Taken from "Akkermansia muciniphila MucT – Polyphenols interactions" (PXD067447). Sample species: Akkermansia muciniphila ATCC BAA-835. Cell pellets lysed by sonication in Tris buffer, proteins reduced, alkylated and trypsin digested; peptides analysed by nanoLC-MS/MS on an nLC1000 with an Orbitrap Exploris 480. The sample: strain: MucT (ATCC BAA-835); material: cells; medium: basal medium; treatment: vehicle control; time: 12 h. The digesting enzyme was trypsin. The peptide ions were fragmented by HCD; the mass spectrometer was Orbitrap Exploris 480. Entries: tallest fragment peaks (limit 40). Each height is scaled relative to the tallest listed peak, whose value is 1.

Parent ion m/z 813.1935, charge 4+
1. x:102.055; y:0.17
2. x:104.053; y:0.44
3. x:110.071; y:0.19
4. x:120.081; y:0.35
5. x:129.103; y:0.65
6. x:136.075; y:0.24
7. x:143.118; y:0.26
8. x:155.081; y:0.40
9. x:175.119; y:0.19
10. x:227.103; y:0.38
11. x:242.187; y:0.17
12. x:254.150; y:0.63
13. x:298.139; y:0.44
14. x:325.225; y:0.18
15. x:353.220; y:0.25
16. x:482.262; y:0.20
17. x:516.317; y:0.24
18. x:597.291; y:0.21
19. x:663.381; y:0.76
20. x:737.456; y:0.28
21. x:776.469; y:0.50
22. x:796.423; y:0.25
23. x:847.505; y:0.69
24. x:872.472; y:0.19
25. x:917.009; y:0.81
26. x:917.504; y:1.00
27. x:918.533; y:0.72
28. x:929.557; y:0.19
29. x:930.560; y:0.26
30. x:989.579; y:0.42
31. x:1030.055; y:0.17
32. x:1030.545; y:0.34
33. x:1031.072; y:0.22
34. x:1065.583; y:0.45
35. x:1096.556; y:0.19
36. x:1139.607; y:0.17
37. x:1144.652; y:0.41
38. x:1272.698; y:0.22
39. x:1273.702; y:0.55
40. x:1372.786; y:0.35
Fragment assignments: 102.055 [immonium E], 104.053 [immonium M], 120.081 [immonium F], 175.119 [y1+], 227.103 [int(PE)], 242.187 [b2+], 254.150 [b5-H2O++], 298.139 [int(APE)], 516.317 [y4+], 663.381 [y5+], 737.456 [b7+], 776.469 [y6+], 847.505 [y7+], 872.472 [b16-H2O++], 917.009 [b17++], 917.504 [b17++ M+1], 918.533 [y8+], 989.579 [y9+], 1030.055 [b19++], 1065.583 [b20++]
Proposed peptides: {"LKPDAVLPEELKEVEAAPEAMAAALFDLLR": 0.90}
Formula: C147H241N35O45S
Precursor error: +2.5 ppm
Intensity explained: 61%
Bond coverage: 12 of 29
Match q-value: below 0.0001
Order taken from the database: L1-K2, P3-L7, P8-A17, P18-E19, D27-L29